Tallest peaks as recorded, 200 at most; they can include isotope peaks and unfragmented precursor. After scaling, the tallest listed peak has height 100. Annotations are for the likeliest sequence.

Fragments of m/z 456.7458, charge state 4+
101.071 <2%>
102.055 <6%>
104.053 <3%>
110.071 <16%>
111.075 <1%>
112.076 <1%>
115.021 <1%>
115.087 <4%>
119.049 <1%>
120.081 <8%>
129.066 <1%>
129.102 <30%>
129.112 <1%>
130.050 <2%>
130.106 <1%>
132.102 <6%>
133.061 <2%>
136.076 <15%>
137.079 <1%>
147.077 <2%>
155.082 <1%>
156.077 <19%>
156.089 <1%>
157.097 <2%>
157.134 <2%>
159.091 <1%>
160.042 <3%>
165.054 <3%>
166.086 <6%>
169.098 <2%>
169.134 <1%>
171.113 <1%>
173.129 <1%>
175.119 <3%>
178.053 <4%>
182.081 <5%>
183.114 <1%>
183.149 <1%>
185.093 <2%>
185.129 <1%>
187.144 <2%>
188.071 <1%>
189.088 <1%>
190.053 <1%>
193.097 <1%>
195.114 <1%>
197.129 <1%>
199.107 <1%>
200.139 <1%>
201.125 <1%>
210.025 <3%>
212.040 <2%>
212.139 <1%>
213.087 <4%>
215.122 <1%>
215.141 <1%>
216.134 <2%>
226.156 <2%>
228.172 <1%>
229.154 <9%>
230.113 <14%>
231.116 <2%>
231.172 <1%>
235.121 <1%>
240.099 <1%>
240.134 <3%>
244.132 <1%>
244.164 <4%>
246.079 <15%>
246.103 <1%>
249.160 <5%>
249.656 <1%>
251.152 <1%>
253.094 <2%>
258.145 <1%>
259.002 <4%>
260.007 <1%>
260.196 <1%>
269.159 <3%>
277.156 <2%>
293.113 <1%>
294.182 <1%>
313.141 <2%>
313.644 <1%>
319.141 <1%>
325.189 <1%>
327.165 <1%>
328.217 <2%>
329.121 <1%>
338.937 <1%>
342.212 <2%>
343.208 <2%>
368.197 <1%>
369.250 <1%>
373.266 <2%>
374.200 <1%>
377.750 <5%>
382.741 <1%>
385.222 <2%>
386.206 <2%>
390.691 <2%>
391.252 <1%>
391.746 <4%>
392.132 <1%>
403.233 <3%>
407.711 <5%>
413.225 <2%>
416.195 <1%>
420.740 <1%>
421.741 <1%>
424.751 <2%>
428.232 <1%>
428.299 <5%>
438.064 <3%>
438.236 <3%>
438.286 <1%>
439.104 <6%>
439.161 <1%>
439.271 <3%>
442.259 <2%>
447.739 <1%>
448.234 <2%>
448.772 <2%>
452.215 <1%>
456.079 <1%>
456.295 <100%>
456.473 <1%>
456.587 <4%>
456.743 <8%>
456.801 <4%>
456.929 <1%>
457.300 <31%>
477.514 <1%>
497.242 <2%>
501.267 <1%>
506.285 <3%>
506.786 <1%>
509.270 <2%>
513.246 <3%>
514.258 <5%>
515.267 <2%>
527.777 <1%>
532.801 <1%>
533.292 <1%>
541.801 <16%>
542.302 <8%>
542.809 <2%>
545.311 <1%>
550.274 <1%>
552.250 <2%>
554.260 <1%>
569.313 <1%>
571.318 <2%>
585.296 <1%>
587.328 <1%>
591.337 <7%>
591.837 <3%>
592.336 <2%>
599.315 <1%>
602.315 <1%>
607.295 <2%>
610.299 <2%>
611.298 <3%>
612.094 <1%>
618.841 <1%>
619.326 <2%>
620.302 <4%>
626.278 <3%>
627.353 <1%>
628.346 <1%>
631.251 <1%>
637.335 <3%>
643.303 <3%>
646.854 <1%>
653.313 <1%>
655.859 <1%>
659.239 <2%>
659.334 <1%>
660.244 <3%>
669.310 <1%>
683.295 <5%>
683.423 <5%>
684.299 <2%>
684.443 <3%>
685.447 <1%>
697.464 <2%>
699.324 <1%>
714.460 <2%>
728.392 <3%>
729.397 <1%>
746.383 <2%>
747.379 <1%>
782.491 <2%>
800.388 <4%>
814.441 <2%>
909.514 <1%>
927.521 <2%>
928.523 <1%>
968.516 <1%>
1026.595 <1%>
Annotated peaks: 156.077 is y1 +H | 269.159 is y2 +L | 249.656 is y4^2 +TK | 627.353 is y5 +E | 448.772 is y7^2 +RL | 506.285 is y8^2 +D | 541.801 is y9^2 +A | 591.337 is y10^2 +V | 655.859 is y11^2 +E | 258.145 is b2 +KE | 386.206 is b3 +Q | 514.258 is b4 +Q | 643.303 is b5 +E | 599.315 is b10^2 | 251.152 is y2-H2O | 532.801 is y9-H2O^2 | 533.292 is y9-NH3^2 | 646.854 is y11-H2O^2 | 240.134 is b2-H2O | 368.197 is b3-H2O | 185.093 is b3-NH3^2 | 497.242 is b4-NH3 | 626.278 is b5-NH3 | 456.743 is p^4 | 385.222 is internal DRL | 101.071 is imm Q | 102.055 is imm E | 110.071 is imm H | 129.112 is imm R | 111.075 is imm H isotope | 506.786 is y8^2 isotope | 542.302 is y9^2 isotope | 591.837 is y10^2 isotope | 592.336 is y10^2 2nd isotope
Rank 1: KEQQEVADRLETKLH (99%)
PTMs: none | Formula: C77H130N24O27 | Monoisotopic mass: 1822.9537 Da | Precursor error: +0.2 ppm | Backbone bonds with an ion: 11 of 14 | Source protein: Serine hydrolase RBBP9 (RBBP9, O75884) | Protein's organism: Homo sapiens | Measured neutral mass: 1822.954 Da | Residues the ladder does not order: K1-E2, R9-L10, T12-K13

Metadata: Taxonomy: Homo sapiens. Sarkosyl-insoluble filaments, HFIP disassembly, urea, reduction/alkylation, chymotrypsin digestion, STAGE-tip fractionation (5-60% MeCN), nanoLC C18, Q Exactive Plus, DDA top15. Experimental condition: material: prefrontal cortex, sarkosyl-insoluble filament extract; clinical group: FTLD-TDP type C; extract: sarkosyl-insoluble, chymotrypsin digest; fraction: 2. The protease here was chymotrypsin. MS/MS on Q Exactive Plus, fragmentation by HCD.